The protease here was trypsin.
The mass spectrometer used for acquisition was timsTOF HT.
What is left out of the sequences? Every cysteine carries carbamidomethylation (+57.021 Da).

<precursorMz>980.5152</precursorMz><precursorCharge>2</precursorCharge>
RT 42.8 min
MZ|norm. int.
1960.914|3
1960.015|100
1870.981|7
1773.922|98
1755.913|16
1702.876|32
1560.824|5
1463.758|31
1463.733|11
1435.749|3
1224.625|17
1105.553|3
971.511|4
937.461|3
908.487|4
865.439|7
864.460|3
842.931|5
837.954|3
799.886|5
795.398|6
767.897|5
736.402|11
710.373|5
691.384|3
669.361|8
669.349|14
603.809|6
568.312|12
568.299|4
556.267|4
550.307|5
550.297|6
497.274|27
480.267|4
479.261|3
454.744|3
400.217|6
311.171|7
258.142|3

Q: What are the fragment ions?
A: 258.142 [y3+], 311.171 [b3-H2O+], 400.217 [b4+], 479.261 [b5-H2O+], 497.274 [b5+], 550.297 [b6-H2O+], 568.312 [b6+], 603.809 [b13-H2O++], 669.361 [b7+], 736.402 [y9+], 842.931 [b19-H2O++], 864.460 [y10+], 908.487 [b10+], 971.511 [parent-H2O++], 1105.553 [y13-H2O+], 1224.625 [b13+], 1463.758 [b16+], 1560.824 [b17+], 1702.876 [b19+], 1755.913 [b20-H2O+], 1773.922 [b20+], 1870.981 [b21+], 1960.015 [parent+]

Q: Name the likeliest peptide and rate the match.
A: KAEAPATPAASTQPAAPAAAPA
ID confidence: confident, 99%

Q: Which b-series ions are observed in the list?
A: b4, b5, b6, b7, b10, b13, b16, b17, b19, b20 and b21.

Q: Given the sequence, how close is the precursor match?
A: Error +4.9 ppm vs. calculated m/z 980.5104.

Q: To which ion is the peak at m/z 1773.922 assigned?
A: The ion b20+ accounts for m/z 1773.922: the first 20 residues (KAEAPATPAASTQPAAPAAA), charge 1+.

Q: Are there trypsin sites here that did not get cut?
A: n = 1; after K1.